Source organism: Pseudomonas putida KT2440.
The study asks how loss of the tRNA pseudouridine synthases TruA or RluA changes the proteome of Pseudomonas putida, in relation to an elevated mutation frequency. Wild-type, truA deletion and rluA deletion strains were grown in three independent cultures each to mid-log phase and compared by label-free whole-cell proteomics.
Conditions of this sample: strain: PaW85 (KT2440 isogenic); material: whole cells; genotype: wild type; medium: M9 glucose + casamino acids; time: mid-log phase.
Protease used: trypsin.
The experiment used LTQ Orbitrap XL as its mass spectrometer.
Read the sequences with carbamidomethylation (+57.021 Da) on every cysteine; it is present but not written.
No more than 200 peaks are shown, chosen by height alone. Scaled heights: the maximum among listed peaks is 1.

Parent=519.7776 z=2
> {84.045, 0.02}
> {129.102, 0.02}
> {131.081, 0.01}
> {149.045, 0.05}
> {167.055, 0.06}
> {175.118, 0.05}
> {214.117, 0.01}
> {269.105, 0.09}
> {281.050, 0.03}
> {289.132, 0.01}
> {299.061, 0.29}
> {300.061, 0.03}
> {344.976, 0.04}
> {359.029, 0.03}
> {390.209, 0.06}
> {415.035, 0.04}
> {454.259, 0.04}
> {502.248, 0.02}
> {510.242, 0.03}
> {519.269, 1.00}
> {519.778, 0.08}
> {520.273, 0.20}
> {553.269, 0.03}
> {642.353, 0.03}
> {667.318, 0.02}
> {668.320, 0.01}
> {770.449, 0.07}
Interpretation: MHKQELPR
Confidence in the match: near certain
Other possibilities: none
Formula: C44H75N15O12S
Mass error: -3.3 ppm
Bond coverage: 4 of 7
From protein: Na(+)/H(+) antiporter NhaA 2 (nhaA2, Q88FW9)
Protein's organism: Pseudomonas putida
Residues the ladder does not order: Q4-P7
Fragment ions: 175.118 -> y1; 642.353 -> y5; 770.449 -> y6; 454.259 -> y7^2; 269.105 -> b2; 519.778 -> prec^2; 84.045 -> imm. E-H2O